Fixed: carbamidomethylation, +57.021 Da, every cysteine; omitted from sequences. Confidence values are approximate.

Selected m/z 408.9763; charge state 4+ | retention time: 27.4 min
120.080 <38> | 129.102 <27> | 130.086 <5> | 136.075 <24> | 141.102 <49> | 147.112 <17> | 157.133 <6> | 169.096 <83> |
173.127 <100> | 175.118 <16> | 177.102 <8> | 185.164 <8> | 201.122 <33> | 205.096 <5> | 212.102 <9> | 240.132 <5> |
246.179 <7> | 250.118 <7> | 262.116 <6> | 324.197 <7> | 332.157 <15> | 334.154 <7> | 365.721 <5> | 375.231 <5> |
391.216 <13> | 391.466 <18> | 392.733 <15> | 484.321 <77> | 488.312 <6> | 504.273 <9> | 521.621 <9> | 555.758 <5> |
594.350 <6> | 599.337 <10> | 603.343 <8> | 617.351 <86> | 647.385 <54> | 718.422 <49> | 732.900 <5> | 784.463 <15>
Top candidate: APNYFQKPEAALKR, 0.90
Modifications: none | Chemical formula: C75H117N21O20 | Monoisotopic mass: 1631.8784 Da | Mass error: -1.4 ppm | Matched intensity: 32% | Cleavages seen: 5 of 13
Fragment assignments:
169.096	b2
141.102	a2
120.080	immonium F
136.075	immonium Y
391.466	y13^4+ iso1
175.118	y1
784.463	y7
392.733	y7^2+
391.216	y13^4+
594.350	y10^2+
732.900	y12^2+

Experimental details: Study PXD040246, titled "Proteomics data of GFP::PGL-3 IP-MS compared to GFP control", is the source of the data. Source organism: Caenorhabditis elegans. Sample conditions: material: embryos; treatment: heat stress (26 °C); extract: GFP-Trap immunoprecipitation. The proteins were cleaved with trypsin. Spectra from Orbitrap Exploris 480, fragmentation method HCD.